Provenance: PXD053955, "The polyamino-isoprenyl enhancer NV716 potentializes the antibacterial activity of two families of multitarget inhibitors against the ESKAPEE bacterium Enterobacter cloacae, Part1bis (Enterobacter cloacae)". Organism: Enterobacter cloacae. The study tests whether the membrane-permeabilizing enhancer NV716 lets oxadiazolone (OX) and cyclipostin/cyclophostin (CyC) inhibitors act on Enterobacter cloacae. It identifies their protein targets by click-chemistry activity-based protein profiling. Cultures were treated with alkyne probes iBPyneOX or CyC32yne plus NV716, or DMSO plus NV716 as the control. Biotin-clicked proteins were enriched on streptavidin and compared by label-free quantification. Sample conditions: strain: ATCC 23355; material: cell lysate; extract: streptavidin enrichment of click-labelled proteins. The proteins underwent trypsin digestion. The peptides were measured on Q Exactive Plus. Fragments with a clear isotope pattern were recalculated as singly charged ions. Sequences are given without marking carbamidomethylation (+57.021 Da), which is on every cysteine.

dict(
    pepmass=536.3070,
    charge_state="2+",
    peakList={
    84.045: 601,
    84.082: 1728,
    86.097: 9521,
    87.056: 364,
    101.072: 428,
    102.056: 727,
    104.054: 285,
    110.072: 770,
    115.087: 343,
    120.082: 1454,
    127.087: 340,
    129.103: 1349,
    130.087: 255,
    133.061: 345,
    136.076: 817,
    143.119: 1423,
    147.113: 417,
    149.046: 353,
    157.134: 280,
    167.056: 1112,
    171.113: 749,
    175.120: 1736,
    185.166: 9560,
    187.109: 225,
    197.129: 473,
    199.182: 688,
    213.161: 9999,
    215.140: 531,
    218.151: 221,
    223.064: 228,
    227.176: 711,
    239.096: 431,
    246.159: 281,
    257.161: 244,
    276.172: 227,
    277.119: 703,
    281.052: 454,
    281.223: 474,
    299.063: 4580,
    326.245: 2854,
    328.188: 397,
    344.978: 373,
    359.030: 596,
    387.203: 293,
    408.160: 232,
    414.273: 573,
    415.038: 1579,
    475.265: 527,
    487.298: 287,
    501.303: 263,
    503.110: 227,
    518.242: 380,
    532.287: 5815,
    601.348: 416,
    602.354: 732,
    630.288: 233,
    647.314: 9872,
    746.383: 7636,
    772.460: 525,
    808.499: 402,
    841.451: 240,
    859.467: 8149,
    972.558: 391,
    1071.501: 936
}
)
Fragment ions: 84.045: Imm-E-H2O | 84.082: Imm-K-NH3 | 86.097: Imm-L/I | 102.056: Imm-E | 129.103: y1-H2O+ | 130.087: y1-NH3+ | 143.119: a2+ | 147.113: y1+ | 171.113: b2+ | 218.151: y2+ | 414.273: y4+ | 501.303: y5+ | 602.354: y6+ | 772.460: y8+
Proposed peptide: GLEGITSPVAK [high]
Mods: none
Molecular formula: C47H82N12O16
Calculated monoisotopic mass: 1070.5972 Da
Precursor mass error: +2.1 ppm
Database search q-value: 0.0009
Stretches of unproven order: G1-L2, G4-I5, P8-V9
Likely also present: VLLVDGGGSVR [z=2] - 175.120: y1+ | 213.161: b2+ | 326.245: b3+ | 475.265: y5+ | 532.287: y6+ | 647.314: y7+ | 746.383: y8+ | 859.467: y9+ | 972.558: y10+